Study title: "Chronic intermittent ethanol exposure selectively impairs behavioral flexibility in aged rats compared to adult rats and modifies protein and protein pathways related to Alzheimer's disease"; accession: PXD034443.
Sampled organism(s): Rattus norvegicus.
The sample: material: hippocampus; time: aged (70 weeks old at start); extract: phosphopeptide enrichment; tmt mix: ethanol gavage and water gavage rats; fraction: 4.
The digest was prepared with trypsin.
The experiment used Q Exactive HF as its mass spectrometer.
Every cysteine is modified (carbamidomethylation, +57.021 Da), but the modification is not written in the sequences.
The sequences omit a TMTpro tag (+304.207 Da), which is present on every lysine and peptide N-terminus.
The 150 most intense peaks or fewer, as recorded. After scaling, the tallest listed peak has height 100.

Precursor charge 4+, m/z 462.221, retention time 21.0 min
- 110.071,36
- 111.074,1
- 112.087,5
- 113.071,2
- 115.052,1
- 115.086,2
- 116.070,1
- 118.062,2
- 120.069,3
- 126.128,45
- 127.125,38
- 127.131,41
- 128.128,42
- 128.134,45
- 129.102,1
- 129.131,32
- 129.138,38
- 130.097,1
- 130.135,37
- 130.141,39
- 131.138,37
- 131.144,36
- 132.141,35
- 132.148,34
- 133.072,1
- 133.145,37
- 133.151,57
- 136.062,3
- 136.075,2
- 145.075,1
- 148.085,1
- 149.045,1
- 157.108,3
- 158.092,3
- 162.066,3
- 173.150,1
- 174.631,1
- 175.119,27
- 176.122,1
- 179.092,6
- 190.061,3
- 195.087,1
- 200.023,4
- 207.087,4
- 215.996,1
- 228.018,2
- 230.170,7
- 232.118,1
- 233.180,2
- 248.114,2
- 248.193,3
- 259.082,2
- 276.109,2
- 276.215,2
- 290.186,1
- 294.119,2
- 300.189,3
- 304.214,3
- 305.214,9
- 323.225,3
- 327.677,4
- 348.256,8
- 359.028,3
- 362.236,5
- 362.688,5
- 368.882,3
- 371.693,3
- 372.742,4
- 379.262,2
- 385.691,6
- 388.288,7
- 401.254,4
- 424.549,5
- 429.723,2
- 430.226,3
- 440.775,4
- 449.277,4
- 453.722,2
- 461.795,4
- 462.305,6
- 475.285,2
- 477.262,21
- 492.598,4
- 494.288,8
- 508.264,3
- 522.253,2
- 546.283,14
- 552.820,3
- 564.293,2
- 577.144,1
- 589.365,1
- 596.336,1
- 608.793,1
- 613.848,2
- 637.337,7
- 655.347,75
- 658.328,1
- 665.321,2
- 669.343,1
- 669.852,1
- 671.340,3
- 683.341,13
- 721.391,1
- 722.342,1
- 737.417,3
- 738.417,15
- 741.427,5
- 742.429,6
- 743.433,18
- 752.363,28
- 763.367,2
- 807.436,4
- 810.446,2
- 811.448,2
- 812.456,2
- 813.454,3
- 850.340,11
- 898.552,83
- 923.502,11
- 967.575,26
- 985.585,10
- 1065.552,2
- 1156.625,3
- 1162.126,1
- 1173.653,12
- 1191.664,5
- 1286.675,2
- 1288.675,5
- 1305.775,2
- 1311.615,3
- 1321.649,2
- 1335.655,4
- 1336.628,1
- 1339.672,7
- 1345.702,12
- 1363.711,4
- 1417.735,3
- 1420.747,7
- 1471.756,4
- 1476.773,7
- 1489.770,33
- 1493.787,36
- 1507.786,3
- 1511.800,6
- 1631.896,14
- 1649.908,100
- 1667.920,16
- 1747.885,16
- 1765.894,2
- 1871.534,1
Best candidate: GDS(ph)HS(ph)PGHKR (99%)
Modifications: phosphorylation on S3 and phosphorylation on S5; Intensity explained: 56%; Backbone bonds with an ion: 8 of 9; Measured neutral mass: 1844.855 Da
Identified fragments:
ion	m/z
y1	175.119
y2++	304.214
y3++	372.742
y4++	401.254
y5	898.552
y5+++	300.189
y6	1065.552
b1	362.236
b2	477.262
y1-H2O	157.108
y1-NH3	158.092
y6-H3PO4	967.575
y7-H3PO4++	552.820
b3-H3PO4	546.283
b4-H3PO4	683.341
b5-H3PO4	850.340
H immonium	110.071
R-NH3 immonium	112.087
intact tag	305.214
tag reporter	126.128
tag reporter	127.125
tag reporter	127.131
tag reporter	128.128
tag reporter	128.134
tag reporter	129.131
tag reporter	129.138
tag reporter	130.135
tag reporter	130.141
tag reporter	131.138
tag reporter	131.144
tag reporter	132.141
tag reporter	132.148
tag reporter	133.145
tag reporter	133.151
H immonium 13C	111.074
y1 13C	176.122